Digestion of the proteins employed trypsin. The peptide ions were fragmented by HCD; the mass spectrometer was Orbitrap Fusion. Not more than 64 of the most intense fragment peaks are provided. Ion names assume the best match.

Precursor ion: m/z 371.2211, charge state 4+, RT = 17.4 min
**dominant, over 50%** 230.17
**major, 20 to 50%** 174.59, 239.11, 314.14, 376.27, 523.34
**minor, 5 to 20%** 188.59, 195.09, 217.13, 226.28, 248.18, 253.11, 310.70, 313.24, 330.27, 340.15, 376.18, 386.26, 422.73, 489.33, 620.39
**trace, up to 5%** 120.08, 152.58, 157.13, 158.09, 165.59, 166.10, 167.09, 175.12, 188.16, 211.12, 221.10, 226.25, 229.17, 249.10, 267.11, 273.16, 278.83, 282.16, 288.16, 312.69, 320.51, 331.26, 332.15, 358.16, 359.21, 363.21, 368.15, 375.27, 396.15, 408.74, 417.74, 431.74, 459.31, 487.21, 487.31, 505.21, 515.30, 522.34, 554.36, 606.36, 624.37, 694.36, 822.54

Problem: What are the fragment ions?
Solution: 120.08 immonium F, 188.59 b3++, 211.12 a2, 221.10 b2-H2O, 230.17 intact tag, 239.11 b2, 253.11 b4++, 288.16 b5+++, 310.70 y3++, 320.51 b6+++, 358.16 b3-H2O, 376.27 y1, 422.73 b5-H2O++, 431.74 b5++, 489.33 y4++, 505.21 b4, 523.34 y2, 606.36 HEK[TMT6plex]-H2O internal, 620.39 y3, 624.37 HEK[TMT6plex] internal

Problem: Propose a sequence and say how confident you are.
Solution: HTHEK[TMT6plex]PFK[TMT6plex] 0.99

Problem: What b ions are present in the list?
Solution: b2, b3, b4, b5 and b6.